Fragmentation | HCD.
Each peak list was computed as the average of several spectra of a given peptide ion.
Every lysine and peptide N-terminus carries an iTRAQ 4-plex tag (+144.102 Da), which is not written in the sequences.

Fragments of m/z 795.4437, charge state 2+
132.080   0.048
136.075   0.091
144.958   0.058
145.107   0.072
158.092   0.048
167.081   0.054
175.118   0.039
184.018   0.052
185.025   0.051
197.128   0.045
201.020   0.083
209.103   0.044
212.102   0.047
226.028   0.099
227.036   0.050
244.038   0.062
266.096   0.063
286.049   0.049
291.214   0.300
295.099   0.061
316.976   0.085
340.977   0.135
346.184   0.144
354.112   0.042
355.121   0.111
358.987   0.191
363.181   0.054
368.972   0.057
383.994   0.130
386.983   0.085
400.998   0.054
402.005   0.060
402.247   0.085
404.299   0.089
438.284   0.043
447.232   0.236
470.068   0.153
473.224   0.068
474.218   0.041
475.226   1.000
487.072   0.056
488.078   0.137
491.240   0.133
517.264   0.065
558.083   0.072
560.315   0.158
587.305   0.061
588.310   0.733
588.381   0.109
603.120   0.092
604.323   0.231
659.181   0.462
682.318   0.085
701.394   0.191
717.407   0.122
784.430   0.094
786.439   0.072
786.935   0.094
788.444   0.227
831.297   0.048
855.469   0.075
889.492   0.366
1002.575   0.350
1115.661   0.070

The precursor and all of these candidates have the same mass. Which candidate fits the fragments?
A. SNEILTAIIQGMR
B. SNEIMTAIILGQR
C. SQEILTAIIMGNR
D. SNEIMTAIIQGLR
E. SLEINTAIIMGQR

A

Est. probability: 0.99
Fragment annotation: cleaved tag = 145.107; y1-NH3+ = 158.092; y1+ = 175.118; b2+ = 346.184; y3+ = 363.181; a3+ = 447.232; y4-H2O+ = 473.224; b3+ = 475.226; y4+ = 491.240; a4+ = 560.315; b4+ = 588.310; y5+ = 604.323; b5+ = 701.394; y6+ = 717.407; b6-H2O+ = 784.430; p-H2O++ = 786.439; p-NH3++ = 786.935; y7+ = 788.444; b7-H2O+ = 855.469; y8+ = 889.492; y9+ = 1002.575; y10+ = 1115.661